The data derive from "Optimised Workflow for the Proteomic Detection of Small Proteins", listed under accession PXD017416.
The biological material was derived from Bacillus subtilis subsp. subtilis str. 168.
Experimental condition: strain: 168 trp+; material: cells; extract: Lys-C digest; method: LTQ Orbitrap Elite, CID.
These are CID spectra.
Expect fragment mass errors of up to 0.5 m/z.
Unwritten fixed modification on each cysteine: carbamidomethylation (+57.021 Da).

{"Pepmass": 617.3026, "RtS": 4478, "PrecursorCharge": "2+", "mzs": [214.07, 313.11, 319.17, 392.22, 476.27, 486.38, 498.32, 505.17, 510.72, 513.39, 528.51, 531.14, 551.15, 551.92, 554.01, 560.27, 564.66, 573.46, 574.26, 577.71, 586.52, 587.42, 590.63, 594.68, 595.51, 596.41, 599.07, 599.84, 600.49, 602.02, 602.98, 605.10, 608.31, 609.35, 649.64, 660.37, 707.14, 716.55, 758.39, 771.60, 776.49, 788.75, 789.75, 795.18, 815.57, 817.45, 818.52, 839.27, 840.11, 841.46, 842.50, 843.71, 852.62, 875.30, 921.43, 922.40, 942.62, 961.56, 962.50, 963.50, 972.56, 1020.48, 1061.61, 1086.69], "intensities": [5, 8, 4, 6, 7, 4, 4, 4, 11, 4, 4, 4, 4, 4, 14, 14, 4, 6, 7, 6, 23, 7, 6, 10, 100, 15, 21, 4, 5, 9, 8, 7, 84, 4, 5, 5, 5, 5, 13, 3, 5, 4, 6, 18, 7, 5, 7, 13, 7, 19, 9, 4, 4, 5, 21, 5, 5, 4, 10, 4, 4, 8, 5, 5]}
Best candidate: (carb)-AVVYMEVDHK
How sure: leaning
Other candidates: n/a
Labelled peaks:
214.07	b2
313.11	b3
476.27	b4
498.32	y4
510.72	y8^2+
560.27	y9^2+
608.31	precursor-18^2+
758.39	y6
817.45	b7-18
921.43	y7
1020.48	y8